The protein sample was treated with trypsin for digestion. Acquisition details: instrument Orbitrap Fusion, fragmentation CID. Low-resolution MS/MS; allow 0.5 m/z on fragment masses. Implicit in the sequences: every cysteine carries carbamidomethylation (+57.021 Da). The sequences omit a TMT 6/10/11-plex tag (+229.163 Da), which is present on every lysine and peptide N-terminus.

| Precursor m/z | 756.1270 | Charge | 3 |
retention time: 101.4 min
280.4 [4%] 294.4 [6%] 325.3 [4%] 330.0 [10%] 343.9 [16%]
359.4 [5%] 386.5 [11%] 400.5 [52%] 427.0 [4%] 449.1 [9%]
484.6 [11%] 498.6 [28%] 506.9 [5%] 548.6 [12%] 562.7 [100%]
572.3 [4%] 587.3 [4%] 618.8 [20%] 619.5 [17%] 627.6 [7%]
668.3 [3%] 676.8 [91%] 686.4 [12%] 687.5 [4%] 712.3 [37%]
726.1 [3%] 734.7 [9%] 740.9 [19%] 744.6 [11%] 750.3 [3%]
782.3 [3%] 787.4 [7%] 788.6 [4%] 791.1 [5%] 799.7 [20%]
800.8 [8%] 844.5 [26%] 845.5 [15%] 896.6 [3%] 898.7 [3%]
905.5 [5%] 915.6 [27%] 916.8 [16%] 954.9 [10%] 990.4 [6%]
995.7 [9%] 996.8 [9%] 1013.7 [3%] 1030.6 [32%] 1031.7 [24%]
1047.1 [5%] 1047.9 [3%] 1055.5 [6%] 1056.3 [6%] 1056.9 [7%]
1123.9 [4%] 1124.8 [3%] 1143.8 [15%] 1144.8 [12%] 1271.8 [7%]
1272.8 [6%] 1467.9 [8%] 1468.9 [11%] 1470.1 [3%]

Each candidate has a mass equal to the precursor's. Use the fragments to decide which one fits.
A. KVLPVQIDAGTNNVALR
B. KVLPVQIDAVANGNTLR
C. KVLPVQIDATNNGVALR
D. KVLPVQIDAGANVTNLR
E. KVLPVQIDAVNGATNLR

Best fit: A

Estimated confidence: secure
Fragment matches:
- 294.4: b1++
- 343.9: b2++ or y6++
- 359.4: y3
- 400.5: b3++
- 449.1: b4++
- 498.6: b5++
- 506.9: y10-H2O++
- 562.7: b6++
- 618.8: b7++
- 627.6: y12-H2O++
- 676.8: b8++
- 686.4: y6
- 687.5: y6 M+1
- 712.3: b9++
- 734.7: y14++
- 740.9: b10++
- 750.3: precursor-H2O+++
- 787.4: y7
- 788.6: y7 M+1
- 799.7: b3
- 800.8: b3 M+1
- 844.5: y8
- 845.5: y8 M+1
- 915.6: y9
- 916.8: y9 M+1
- 954.9: b14++
- 990.4: b15++
- 995.7: b5
- 1030.6: y10
- 1031.7: y10 M+1
- 1123.9: b6
- 1124.8: b6 M+1
- 1143.8: y11
- 1144.8: y11 M+1
- 1271.8: y12
- 1272.8: y12 M+1
- 1467.9: y14